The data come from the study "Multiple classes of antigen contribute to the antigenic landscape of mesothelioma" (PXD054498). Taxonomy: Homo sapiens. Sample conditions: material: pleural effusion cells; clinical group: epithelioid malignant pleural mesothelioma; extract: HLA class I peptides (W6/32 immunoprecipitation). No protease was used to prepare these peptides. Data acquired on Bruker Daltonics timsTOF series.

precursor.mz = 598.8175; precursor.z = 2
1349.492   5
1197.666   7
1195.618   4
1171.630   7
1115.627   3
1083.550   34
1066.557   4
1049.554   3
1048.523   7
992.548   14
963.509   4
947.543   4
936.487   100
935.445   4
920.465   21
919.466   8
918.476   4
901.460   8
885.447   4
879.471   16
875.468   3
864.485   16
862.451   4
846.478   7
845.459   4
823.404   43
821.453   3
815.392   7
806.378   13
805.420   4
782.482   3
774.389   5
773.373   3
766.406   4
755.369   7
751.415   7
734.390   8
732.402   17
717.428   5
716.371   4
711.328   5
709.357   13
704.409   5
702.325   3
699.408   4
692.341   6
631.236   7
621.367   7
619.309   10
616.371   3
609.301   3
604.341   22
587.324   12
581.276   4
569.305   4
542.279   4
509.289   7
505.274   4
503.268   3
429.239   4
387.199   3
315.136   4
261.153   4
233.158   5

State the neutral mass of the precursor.
Subtract 1.00728 from the m/z and multiply the result by 2: 1195.620 Da.

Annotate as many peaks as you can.
581.276 y4, 709.357 y5, 823.404 y6, 936.487 y7, 1083.550 y8, 542.279 y8 2+, 261.153 b2, 616.371 b5, 717.428 b6, 864.485 b7, 992.548 b8, 692.341 y5-NH3, 806.378 y6-NH3, 918.476 y7-H2O, 919.466 y7-NH3, 699.408 b6-H2O, 846.478 b7-H2O, 233.158 a2, 505.274 internal-KTFQ

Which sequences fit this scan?
IFLNKTFQW
Chance of being right: 0.99

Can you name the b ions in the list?
b2, b5, b6, b7 and b8.